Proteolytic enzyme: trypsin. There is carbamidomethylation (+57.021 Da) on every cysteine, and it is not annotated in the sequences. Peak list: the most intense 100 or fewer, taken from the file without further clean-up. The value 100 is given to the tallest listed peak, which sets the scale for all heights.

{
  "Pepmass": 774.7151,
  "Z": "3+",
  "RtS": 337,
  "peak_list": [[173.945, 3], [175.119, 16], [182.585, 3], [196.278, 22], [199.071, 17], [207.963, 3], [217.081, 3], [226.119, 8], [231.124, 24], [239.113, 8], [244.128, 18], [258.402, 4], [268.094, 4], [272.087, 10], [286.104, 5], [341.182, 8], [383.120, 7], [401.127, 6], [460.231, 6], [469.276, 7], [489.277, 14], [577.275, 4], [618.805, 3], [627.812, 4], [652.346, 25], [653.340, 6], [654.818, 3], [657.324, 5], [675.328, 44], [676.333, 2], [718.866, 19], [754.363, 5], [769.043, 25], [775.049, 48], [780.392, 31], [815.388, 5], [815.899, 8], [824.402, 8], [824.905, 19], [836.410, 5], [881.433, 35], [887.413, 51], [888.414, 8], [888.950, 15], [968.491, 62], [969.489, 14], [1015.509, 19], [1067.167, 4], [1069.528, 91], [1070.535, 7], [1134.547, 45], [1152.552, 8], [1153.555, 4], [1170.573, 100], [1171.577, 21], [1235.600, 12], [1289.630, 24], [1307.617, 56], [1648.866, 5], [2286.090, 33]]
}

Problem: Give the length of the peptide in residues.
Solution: Residues: 20.

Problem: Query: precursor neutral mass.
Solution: From (m/z − 1.00728) × 3 we get 2321.123 Da.

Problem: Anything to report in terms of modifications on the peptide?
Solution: Yes, it bears acetylation on the N-terminus.

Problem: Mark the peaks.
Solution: 175.119 is y1+, 199.071 is b2-H2O+, 217.081 is b2+, 239.113 is int. HT, 244.128 is int. DK, 286.104 is b3-H2O+, 341.182 is int. KPD, 401.127 is b4-H2O+, 469.276 is int. DKKP, 489.277 is y4+, 577.275 is y10-NH3++, 618.805 is b11-NH3++, 652.346 is y5+, 657.324 is b6-H2O+, 675.328 is b6+, 676.333 is b6+ M+1, 754.363 is b7-H2O+, 769.043 is p-NH3+++, 780.392 is y6+, 815.388 is y14-H2O++, 815.899 is y14-NH3++, 824.402 is y14++, 881.433 is y7+, 887.413 is b8+, 888.414 is b8+ M+1, 968.491 is y8+, 969.489 is y8+ M+1, 1015.509 is b9+, 1069.528 is y9+, 1070.535 is y9+ M+1, 1134.547 is b10-H2O+, 1152.552 is b10+, 1153.555 is b10+ M+1, 1170.573 is y10+, 1171.577 is y10+ M+1, 1235.600 is b11-H2O+, 1289.630 is y11-H2O+, 1307.617 is y11+

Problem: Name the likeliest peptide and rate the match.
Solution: (+42.01)-SSSDKKPDKHTTSTQYSNLR
Reliability: secure

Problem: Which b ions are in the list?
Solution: b2, b6, b8, b9 and b10.

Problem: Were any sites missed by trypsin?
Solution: 2, namely after K5 and K9.